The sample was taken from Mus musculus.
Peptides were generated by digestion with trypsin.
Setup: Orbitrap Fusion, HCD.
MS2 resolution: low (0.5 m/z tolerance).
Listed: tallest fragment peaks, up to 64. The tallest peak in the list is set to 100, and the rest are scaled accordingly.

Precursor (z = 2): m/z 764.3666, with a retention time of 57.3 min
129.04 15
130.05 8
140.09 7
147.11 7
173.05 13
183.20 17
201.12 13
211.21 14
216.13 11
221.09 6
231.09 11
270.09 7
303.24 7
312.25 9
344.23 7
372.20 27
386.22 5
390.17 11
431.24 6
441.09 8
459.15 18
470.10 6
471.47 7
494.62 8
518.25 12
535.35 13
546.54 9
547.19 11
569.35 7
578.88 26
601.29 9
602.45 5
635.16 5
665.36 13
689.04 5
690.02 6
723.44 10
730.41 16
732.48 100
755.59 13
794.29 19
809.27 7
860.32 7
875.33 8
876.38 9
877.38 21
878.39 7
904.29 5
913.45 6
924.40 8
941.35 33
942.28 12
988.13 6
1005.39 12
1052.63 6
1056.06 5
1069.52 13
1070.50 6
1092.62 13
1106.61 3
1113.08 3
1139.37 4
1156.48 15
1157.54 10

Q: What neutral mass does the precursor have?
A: It comes to 1526.719 Da, via (m/z − 1.00728) × 2.

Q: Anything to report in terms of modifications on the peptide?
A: Yes. To report: cyclisation to pyroglutamate on the N-terminus and oxidation on M8.

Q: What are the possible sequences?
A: [Gln->pyro-Glu]-QFLSQFEM[Oxidation]QSRK
Match confidence: firm
Close rivals: n/a

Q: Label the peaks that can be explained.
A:
mz,ion
941.35,y7
372.20,b3 or y3-H2O
578.88,y9²⁺
794.29,y6
459.15,b4
129.04,y1-H2O
1156.48,y9
755.59,parent-H2O²⁺
535.35,y8²⁺
1069.52,y8
665.36,y5
518.25,y4
942.28,y7+i
390.17,y3
231.09,a2
1157.54,y9+i
924.40,y7-NH3
441.09,b4-H2O
147.11,y1
569.35,b5-H2O
303.24,y2
344.23,a3
431.24,a4
1070.50,y8+i
1139.37,y9-NH3

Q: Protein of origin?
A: Cleavage and polyadenylation specificity factor subunit 6 (Cpsf6, Q6NVF9), residues 162 to 173.

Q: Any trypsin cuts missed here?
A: Cleavage was missed after R11, for a total of 1.

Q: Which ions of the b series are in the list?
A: b4.

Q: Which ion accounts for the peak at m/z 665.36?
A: Ion: y5. m/z: 665.36. Corresponds to the last 5 residues (MQSRK), charge 1+.